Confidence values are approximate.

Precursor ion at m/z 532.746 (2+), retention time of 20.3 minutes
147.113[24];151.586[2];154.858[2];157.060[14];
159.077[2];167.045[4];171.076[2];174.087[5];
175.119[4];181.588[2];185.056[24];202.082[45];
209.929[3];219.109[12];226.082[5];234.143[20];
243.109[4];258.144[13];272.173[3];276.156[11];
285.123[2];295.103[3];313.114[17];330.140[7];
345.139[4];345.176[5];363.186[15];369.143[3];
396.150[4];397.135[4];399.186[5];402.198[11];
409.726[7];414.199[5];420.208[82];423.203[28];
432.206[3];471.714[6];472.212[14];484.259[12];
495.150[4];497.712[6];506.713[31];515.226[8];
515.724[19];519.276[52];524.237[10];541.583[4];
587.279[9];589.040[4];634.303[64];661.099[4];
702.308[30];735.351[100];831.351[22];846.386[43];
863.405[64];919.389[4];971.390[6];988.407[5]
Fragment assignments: y1 at 147.113, y2 at 276.156, y3 at 363.186, y4 at 420.208, y5 at 519.276, y6 at 634.303, y7 at 735.351, y8 at 863.405, y8++ at 432.206, b2 at 202.082, b3 at 330.140, b7 at 702.308, y2-H2O at 258.144, y3-H2O at 345.176, y4-H2O at 402.198, y8-NH3 at 846.386, y8-H2O++ at 423.203, b2-NH3 at 185.056, b3-NH3 at 313.114, a2 at 174.087, parent-NH3++ at 524.237, NQ internal at 243.109, QTD internal at 345.139
Peptide matches:
* SNQTDVGSEK: very high, 99%
Modified residues: none | Intensity explained: 72% | Neutral mass: 1063.477 Da | Residues the ladder does not order: S1-N2

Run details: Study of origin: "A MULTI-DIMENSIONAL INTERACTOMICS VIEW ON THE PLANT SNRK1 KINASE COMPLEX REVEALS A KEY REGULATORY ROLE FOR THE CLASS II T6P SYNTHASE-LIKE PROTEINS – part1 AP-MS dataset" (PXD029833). Source species: Arabidopsis thaliana. The protein sample was treated with trypsin for digestion.